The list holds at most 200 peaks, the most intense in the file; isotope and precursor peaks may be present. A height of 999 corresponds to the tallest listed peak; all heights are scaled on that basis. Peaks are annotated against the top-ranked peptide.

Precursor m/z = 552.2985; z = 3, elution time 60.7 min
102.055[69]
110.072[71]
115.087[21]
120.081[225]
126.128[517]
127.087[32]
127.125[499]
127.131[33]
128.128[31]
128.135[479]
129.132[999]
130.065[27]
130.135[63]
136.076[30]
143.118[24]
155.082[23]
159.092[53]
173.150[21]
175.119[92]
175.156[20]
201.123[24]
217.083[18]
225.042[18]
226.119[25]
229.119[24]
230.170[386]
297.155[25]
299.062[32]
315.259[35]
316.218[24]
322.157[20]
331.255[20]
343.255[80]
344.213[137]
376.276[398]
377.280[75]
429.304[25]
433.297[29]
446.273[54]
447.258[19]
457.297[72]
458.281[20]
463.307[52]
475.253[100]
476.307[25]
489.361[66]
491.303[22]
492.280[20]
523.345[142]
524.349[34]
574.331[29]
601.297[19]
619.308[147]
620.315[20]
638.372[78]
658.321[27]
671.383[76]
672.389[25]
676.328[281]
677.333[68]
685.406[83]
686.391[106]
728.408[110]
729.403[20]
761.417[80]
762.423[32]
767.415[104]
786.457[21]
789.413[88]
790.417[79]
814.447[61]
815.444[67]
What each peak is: y1 (376.276) | y2 (523.345) | y3 (638.372) | y4 (767.415) | b1 (344.213) | b3 (619.308) | b4 (676.328) | b5 (789.413) | b3-H2O (601.297) | b4-H2O (658.321) | a1 (316.218) | a5 (761.417) | VE-CO internal (201.123) | VE internal (229.119) | imm(E) (102.055) | imm(F) (120.081) | tag ion (230.170) | tag reporter (126.128) | tag reporter (127.125) | tag reporter (127.131) | tag reporter (128.128) | tag reporter (128.135) | tag reporter (129.132) | tag reporter (130.135) | y1 isotope (377.280) | y2 isotope (524.349) | b3 isotope (620.315) | b4 isotope (677.333) | a5 isotope (762.423) | b5 isotope (790.417)
Call: [+229.1629]-NM[+15.9949]QGLVEDFK[+229.1629] - 99%
Modifications: a TMT 6/10/11-plex tag on the N-terminus, oxidation on M2 and a TMT 6/10/11-plex tag on K10
Mass error: -3.9 ppm
Share of listed intensity explained: 74%
Cleavages seen: 8 of 9
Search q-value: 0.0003
Measured neutral mass: 1653.874 Da
Residues the ladder does not order: M2-Q3
Probably mixed in: [+229.1629]-LNIDEIGPQALSR, 3+, precursor 552.31. Ions: y1 (175.119) | y4 (446.273) | b2 (457.297) | y5 (574.331) | y6 (671.383) | b4 (685.406) | y7 (728.408) | b5 (814.447)

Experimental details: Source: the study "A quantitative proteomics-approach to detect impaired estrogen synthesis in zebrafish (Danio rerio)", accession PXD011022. Sample organism: Danio rerio. Sample details: material: testis; time: 21 days exposure. Protein digestion was performed with trypsin. Data were collected on Q Exactive.